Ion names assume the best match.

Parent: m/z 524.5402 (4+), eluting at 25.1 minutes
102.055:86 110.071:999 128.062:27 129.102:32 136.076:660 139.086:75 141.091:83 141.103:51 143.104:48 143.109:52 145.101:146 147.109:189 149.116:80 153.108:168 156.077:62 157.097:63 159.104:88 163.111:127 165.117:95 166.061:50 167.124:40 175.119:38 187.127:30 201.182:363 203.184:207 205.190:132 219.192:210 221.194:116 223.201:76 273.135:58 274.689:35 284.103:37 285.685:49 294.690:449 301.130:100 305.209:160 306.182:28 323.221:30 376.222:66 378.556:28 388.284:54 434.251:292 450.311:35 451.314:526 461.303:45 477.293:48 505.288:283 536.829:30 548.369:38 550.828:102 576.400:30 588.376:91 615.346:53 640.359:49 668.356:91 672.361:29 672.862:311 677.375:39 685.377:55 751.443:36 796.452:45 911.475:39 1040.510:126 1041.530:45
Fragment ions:
* 451.314 = y1 +K[+304.2054]
* 588.376 = y2 +H
* 294.690 = y2 2+
* 751.443 = y3 +Y
* 376.222 = y3 2+
* 434.251 = b1 +[+304.2054]-E
* 505.288 = b2 +A
* 668.356 = b3 +Y
* 550.828 = b4 2+ +K[+304.2054]
* 615.346 = b5 2+ +E
* 672.862 = b6 2+ +D
* 477.293 = a2
* 640.359 = a3
* 273.135 = YH-CO internal
* 301.130 = YH internal
* 677.375 = K[+304.2054]ED internal
* 102.055 = imm(E)
* 110.071 = imm(H)
* 136.076 = imm(Y)
* 305.209 = whole tag
Best match: [+304.2054]-EAYK[+304.2054]EDYHK[+304.2054] (prob. 0.99)
Theoretical neutral mass: 2094.1514 Da
Precursor error: -9.4 ppm
Matched intensity: 57%
Cleavages seen: 8 of 8
Neutral mass: 2094.132 Da
Order not shown by the fragments: none

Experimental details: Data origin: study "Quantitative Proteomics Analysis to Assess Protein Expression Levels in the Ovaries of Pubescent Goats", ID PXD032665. Source species: Capra hircus. The proteins underwent trypsin digestion. Instrument used: Q Exactive HF.